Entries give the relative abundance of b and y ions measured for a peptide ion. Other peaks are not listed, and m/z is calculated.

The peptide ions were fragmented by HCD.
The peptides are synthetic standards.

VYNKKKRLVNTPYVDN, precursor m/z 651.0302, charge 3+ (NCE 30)
133.061	54	y1+
248.088	56	y2+
263.139	4	b2+
347.156	5	y3+
377.182	3	b3+
505.277	1	b4+
622.385	4	b10++
672.909	39	b11++
721.436	14	b12++
802.967	100	b13++
852.501	69	b14++
910.015	64	b15++
1129.720	1	b9+
1344.811	1	b11+

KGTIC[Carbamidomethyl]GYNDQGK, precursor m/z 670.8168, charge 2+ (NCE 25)
147.113	22	y1+
186.124	22	b2+
204.134	57	y2+
287.171	12	b3+
332.193	89	y3+
400.255	34	b4+
447.220	13	y4+
471.193	3	y8++
505.224	10	b9++
527.735	4	y9++
560.286	21	b5+
561.263	15	y5+
569.253	3	b10++
597.764	10	b11++
606.769	9	y11++
617.308	6	b6+
724.326	6	y6+
780.371	17	b7+
781.348	41	y7+
894.414	13	b8+
941.378	60	y8+
1009.441	100	b9+
1054.462	18	y9+
1137.499	42	b10+
1155.510	15	y10+
1194.521	29	b11+
1212.531	73	y11+

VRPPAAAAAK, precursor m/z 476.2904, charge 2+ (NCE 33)
147.113	100	y1+
218.150	49	y2+
256.177	23	b2+
289.187	9	y3+
296.682	8	b6++
332.200	19	b7++
348.706	12	y8++
360.224	6	y4+
367.719	11	b8++
521.319	7	b5+
592.357	37	b6+
599.351	9	y7+
663.394	72	b7+
696.404	64	y8+
734.431	77	b8+
805.468	53	b9+

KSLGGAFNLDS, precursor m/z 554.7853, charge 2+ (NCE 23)
106.050	9	y1+
216.134	3	b2+
221.077	40	y2+
329.218	10	b3+
334.161	8	y3+
386.240	3	b4+
388.208	15	b8++
443.261	5	b5+
444.751	24	b9++
448.204	3	y4+
502.264	100	b10++
514.298	17	b6+
595.272	3	y5+
661.367	21	b7+
775.410	53	b8+
780.352	3	y8+
888.494	57	b9+
1003.521	20	b10+

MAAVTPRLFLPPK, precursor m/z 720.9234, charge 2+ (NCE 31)
147.113	18	y1+
203.085	12	b2+
244.166	25	y2+
274.122	22	b3+
341.218	100	y3+
373.190	4	b4+
454.302	5	y4+
484.308	3	y8++
494.276	3	b9++
550.818	4	b10++
584.366	4	y10++
599.344	5	b11++
619.885	8	y11++
655.403	5	y12++
840.476	4	b8+
967.609	16	y8+
987.544	12	b9+
1068.656	18	y9+
1100.629	97	b10+
1167.725	7	y10+
1238.762	6	y11+

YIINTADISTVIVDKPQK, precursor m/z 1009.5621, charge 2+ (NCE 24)
277.155	75	b2+
372.224	62	y3+
390.239	25	b3+
500.319	75	y4+
605.329	25	b5+
615.346	25	y5+
714.414	38	y6+
791.393	25	b7+
814.946	25	y15++
827.499	50	y7+
871.488	88	y16++
872.480	25	b16++
1114.647	100	y10+
1191.626	25	b11+
1227.731	25	y11+
1342.758	38	y12+
1413.795	25	y13+

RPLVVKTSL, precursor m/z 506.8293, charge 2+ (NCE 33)
132.102	10	y1+
219.134	44	y2+
254.161	2	b2+
320.182	10	y3+
347.242	2	b6++
367.245	16	b3+
380.252	8	y7++
397.766	42	b7++
428.779	2	y8++
441.282	24	b8++
448.277	11	y4+
466.314	29	b4+
547.345	4	y5+
565.382	67	b5+
693.477	100	b6+
759.497	2	y7+
794.525	16	b7+
856.550	3	y8+
881.557	2	b8+

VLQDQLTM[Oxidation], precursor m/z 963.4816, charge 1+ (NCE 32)
166.053	34	y1+
213.160	34	b2+
267.101	100	y2+
341.218	47	b3+
380.185	28	y3+
456.245	63	b4+
508.244	9	y4+
584.304	49	b5+
623.271	5	y5+
697.388	28	b6+
751.329	6	y6+
798.436	5	b7+
864.413	4	y7+

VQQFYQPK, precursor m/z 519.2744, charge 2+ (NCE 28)
147.113	100	y1+
228.134	46	b2+
244.166	42	y2+
356.193	11	b3+
372.224	60	y3+
535.287	14	y4+
666.325	25	b5+
682.356	38	y5+
810.414	88	y6+
891.436	16	b7+
938.473	12	y7+

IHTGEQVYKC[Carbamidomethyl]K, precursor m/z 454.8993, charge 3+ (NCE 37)
147.113	8	y1+
251.150	59	b2+
269.635	3	b5++
299.655	9	y4++
307.143	100	y2+
349.189	1	y5++
352.198	7	b3+
409.219	3	b4+
413.218	2	y6++
435.238	30	y3+
506.250	5	y8++
538.262	13	b5+
556.774	5	y9++
598.302	43	y4+
625.303	2	y10++
666.321	7	b6+
697.370	11	y5+
825.429	3	y6+
954.471	1	y7+
1011.493	2	y8+
1112.541	1	y9+

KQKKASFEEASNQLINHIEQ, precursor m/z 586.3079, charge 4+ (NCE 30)
129.090	2	b3+++
147.076	100	y1+
276.119	8	y2+
377.198	3	y6++
389.203	2	y3+
450.233	12	b12+++
474.269	5	b8++
492.920	6	b13+++
526.262	9	y4+
538.790	20	b9++
574.309	41	b10++
617.825	30	b11++
640.305	22	y5+
652.010	8	b17+++
674.846	39	b12++
689.704	4	b18+++
732.718	6	b19+++
738.876	50	b13++
753.389	43	y6+
795.418	10	b14++
851.960	4	b15++
866.473	17	y7+
908.981	6	b16++

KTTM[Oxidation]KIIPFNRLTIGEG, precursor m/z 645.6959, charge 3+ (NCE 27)
205.082	9	y2+
230.150	4	b2+
262.103	19	y3+
360.210	26	b6++
375.187	10	y4+
416.752	49	b7++
465.278	10	b8++
478.233	3	b4+
538.812	7	b9++
552.296	65	y10++
589.319	4	y6+
606.328	16	b5+
608.838	9	y11++
673.884	6	b11++
719.412	23	b6+
730.426	9	b12++
745.420	3	y7+
780.950	29	b13++
832.496	35	b7+
837.492	49	b14++
853.469	7	y15++
859.463	16	y8+
866.003	35	b15++
903.993	17	y16++
930.524	12	b16++
1006.532	12	y9+
1103.584	100	y10+
1216.668	6	y11+